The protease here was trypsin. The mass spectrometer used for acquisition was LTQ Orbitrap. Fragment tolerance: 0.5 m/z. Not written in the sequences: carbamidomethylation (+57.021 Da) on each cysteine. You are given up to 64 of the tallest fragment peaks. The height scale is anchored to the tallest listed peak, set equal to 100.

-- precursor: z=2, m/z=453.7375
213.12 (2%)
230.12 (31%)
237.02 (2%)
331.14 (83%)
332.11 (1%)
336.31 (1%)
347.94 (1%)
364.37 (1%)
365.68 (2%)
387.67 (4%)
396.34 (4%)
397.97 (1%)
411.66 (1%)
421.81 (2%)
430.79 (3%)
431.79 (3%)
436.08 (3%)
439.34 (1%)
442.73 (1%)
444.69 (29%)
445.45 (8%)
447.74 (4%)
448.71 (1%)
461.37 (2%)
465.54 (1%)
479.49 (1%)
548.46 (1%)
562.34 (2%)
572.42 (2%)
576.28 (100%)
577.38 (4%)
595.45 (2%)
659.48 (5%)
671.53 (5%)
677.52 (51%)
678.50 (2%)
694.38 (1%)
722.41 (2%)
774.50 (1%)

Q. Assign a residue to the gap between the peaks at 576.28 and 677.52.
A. The interval measures 101.24 and matches threonine (T), residue mass 101.05.

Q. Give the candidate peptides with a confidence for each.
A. {"DPHLITPN": "99%"}

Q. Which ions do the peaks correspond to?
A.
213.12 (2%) [n/a]
230.12 (31%) [y2]
237.02 (2%) [n/a]
331.14 (83%) [y3]
332.11 (1%) [n/a]
336.31 (1%) [n/a]
347.94 (1%) [n/a]
364.37 (1%) [n/a]
365.68 (2%) [n/a]
387.67 (4%) [n/a]
396.34 (4%) [y7++]
397.97 (1%) [n/a]
411.66 (1%) [n/a]
421.81 (2%) [n/a]
430.79 (3%) [n/a]
431.79 (3%) [n/a]
436.08 (3%) [n/a]
439.34 (1%) [n/a]
442.73 (1%) [n/a]
444.69 (29%) [precursor-H2O++]
445.45 (8%) [n/a]
447.74 (4%) [n/a]
448.71 (1%) [n/a]
461.37 (2%) [n/a]
465.54 (1%) [n/a]
479.49 (1%) [n/a]
548.46 (1%) [n/a]
562.34 (2%) [n/a]
572.42 (2%) [n/a]
576.28 (100%) [b5]
577.38 (4%) [b5 isotope]
595.45 (2%) [n/a]
659.48 (5%) [b6-H2O]
671.53 (5%) [n/a]
677.52 (51%) [b6]
678.50 (2%) [b6 isotope]
694.38 (1%) [n/a]
722.41 (2%) [n/a]
774.50 (1%) [n/a]

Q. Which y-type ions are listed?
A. y2, y3 and y7.